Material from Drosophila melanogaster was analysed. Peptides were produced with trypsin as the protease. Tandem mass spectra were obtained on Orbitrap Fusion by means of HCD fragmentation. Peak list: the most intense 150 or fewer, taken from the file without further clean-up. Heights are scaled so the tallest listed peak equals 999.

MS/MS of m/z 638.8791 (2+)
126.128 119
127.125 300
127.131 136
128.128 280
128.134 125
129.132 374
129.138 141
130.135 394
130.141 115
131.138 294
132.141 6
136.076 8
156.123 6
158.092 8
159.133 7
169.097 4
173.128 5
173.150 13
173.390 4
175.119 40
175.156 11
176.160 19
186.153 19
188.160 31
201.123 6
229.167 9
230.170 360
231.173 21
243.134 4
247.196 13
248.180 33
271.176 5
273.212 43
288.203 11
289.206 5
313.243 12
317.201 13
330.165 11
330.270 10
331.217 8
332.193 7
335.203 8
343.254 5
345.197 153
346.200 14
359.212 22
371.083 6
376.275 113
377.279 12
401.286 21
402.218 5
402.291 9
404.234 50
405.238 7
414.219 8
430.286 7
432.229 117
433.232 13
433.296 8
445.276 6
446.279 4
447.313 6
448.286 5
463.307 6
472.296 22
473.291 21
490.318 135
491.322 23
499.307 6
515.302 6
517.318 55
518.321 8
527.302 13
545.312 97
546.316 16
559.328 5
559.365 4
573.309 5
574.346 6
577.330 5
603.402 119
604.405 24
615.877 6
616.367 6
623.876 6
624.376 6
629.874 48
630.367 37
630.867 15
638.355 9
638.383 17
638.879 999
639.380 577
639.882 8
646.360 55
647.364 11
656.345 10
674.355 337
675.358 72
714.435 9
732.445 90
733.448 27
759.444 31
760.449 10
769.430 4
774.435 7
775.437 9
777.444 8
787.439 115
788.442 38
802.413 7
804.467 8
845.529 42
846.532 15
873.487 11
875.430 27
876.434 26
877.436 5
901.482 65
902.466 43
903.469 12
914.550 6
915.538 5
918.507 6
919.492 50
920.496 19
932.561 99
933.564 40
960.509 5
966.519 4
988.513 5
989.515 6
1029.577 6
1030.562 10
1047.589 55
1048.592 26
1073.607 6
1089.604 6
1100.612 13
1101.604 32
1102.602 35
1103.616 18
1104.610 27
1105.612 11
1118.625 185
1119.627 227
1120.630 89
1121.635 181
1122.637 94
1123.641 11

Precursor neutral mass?
Subtract 1.00728 from the m/z and multiply the result by 2: 1275.744 Da.

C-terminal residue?
Lysine, K.

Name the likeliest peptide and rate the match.
[+229.1629]-DSLEINK[+229.1629]
Confidence: 0.99

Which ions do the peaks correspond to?
126.128 reporter, 127.125 reporter, 127.131 reporter, 128.128 reporter, 128.134 reporter, 129.132 reporter, 129.138 reporter, 130.135 reporter, 130.141 reporter, 131.138 reporter, 132.141 reporter isotope, 173.128 internal-SL-CO, 201.123 internal-SL, 230.170 whole tag, 231.173 whole tag isotope, 243.134 internal-LE, 317.201 a1, 330.165 internal-SLE, 345.197 b1, 346.200 b1 isotope, 376.275 y1, 377.279 y1 isotope, 404.234 a2, 405.238 a2 isotope, 414.219 b2-H2O, 432.229 b2, 433.232 b2 isotope, 473.291 y2-NH3, 490.318 y2, 491.322 y2 isotope, 517.318 a3, 518.321 a3 isotope, 527.302 b3-H2O, 545.312 b3, 546.316 b3 isotope, 603.402 y3, 604.405 y3 isotope, 629.874 parent-H2O(2+), 630.367 parent-NH3(2+), 630.867 parent-NH3(2+) isotope, 638.879 parent(2+), 639.380 parent(2+) isotope, 639.882 parent(2+) 2nd isotope, 646.360 a4, 647.364 a4 isotope, 656.345 b4-H2O, 674.355 b4, 675.358 b4 isotope, 714.435 y4-H2O, 732.445 y4, 733.448 y4 isotope, 759.444 a5, 760.449 a5 isotope, 769.430 b5-H2O, 787.439 b5, 788.442 b5 isotope, 845.529 y5, 846.532 y5 isotope, 873.487 a6, 901.482 b6, 914.550 y6-H2O, 915.538 y6-NH3, 932.561 y6, 933.564 y6 isotope